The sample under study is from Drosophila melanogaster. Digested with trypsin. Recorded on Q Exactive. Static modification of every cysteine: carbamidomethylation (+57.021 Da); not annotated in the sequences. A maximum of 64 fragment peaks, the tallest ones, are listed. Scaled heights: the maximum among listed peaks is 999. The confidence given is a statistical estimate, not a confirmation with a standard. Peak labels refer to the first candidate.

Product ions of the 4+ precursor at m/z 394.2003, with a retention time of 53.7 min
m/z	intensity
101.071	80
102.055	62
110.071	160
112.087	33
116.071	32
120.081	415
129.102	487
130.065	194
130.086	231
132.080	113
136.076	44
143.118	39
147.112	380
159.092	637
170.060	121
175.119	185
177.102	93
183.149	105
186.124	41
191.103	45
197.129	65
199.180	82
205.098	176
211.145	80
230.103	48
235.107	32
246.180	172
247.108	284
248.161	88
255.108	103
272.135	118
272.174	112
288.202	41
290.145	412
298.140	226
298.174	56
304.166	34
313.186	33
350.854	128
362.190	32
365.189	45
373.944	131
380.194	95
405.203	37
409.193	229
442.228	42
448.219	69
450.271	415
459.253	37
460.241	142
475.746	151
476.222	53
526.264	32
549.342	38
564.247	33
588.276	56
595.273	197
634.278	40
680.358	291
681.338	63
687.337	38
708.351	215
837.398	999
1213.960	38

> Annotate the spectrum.
immonium Q at 101.071; immonium E at 102.055; immonium H at 110.071; immonium R-NH3 at 112.087; y2-NH3^2+ at 116.071; y1-H2O at 129.102; y1-NH3 at 130.086; y1 at 147.112; immonium W at 159.092; b3^2+ at 205.098; y2 at 248.161; b2-NH3 at 255.108; b2 at 272.135; b4^2+ at 298.140; b3 at 409.193; y4-H2O at 459.253; y4-NH3 at 460.241; b7^2+ at 475.746; b4 at 595.273; a5 at 680.358; b5 at 708.351; b6 at 837.398

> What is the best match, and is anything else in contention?
DRHWIELM[Oxidation]QTTK - 99%

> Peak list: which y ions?
y1 and y2.

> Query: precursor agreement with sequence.
Error +0.1 ppm vs. calculated m/z 394.2002.

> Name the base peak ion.
m/z 837.398 is assigned as b6, that is, the first 6 residues (DRHWIE), charge 1+.